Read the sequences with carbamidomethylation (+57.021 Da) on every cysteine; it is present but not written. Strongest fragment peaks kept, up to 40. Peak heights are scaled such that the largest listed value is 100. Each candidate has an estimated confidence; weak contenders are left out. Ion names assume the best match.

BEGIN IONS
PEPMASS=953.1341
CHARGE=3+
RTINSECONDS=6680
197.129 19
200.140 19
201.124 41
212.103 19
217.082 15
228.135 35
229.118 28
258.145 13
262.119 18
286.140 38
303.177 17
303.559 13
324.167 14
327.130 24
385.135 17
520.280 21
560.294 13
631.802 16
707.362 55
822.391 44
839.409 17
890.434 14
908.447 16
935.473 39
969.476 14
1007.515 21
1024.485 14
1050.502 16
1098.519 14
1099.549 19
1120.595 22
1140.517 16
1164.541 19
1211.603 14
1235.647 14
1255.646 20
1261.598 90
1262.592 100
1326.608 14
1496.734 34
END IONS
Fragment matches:
197.129: int(VP)
200.140: int(IN-CO)
201.124: int(ID-CO)
212.103: int(PN)
228.135: int(IN)
229.118: int(ID)
258.145: a3
262.119: int(NF)
286.140: b3
324.167: int(VSH)
327.130: int(PND)
560.294: y4
707.362: y5
822.391: y6
890.434: b9-H2O
908.447: b9
935.473: y7
1007.515: b10
1050.502: y8
1120.595: b11
1164.541: y9
1261.598: y10
1262.592: y10 13C
1496.734: b14
Candidates, best first: {"GIDIEGVSHVINFDVPNDIDFFTHR picked at isotope +1": "toss-up, 55%", "GIDIEGVSHVINFDVPN(deam)DIDFFTHR": "long shot, 25%", "GIDIEGVSHVIN(deam)FDVPNDIDFFTHR": "long shot, 5%", "something unlisted": "long shot, 15%"}

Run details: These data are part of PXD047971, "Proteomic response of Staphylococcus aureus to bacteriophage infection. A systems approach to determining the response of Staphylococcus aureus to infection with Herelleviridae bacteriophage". Sample from Staphylococcus aureus. Experimental condition: strain: SA191REV (sequence type 239); material: cells; medium: LB. Digested with trypsin. Acquisition was done on Q Exactive HF.